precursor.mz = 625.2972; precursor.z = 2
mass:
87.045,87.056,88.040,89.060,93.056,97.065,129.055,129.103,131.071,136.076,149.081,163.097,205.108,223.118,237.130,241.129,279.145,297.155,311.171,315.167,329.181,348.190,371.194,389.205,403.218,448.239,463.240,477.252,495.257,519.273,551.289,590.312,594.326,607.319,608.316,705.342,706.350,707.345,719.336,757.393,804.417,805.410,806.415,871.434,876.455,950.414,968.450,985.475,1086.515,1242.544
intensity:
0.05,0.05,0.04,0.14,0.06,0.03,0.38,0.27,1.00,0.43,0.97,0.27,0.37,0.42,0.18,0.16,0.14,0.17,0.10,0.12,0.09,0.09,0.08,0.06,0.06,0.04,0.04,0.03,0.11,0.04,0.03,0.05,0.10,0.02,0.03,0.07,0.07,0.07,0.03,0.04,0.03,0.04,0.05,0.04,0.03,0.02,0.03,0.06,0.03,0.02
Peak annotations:
* 87.056 = immonium N
* 129.103 = y1-H2O
* 136.076 = immonium Y
* 348.190 = y3
* 477.252 = y4-H2O
* 495.257 = y4
* 594.326 = y5
* 757.393 = y6
* 871.434 = y7
* 968.450 = y8-NH3
* 985.475 = y8
* 1086.515 = y9
Rank 1: YTNNYVFNSK (90%)
Modifications: none | Molecular formula: C57H80N14O18 | Calculated mass: 1248.5775 Da | Precursor error: +1.9 ppm | Explained intensity: 19% | From protein: Sec1 family protein, putative (PF3D7_1034000, Q8IJ69) | Taxon: Plasmodium falciparum | Observed mass: 1248.580 Da | Order not shown by the fragments: N8-K10

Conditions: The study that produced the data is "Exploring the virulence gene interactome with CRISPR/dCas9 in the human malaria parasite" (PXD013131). The biological material was derived from Plasmodium falciparum 3D7. The study identifies proteins associated with var virulence gene regulatory elements in Plasmodium falciparum by targeting a tagged, catalytically inactive Cas9 to var promoters or introns, cross-linking, and immunoprecipitating chromatin for label-free proteomics. A non-targeted dCas9 strain served as background control, with replicate immunoprecipitations per strain. The digestion used trypsin. The mass spectrometer used was Q Exactive HF-X, with HCD as the fragmentation method.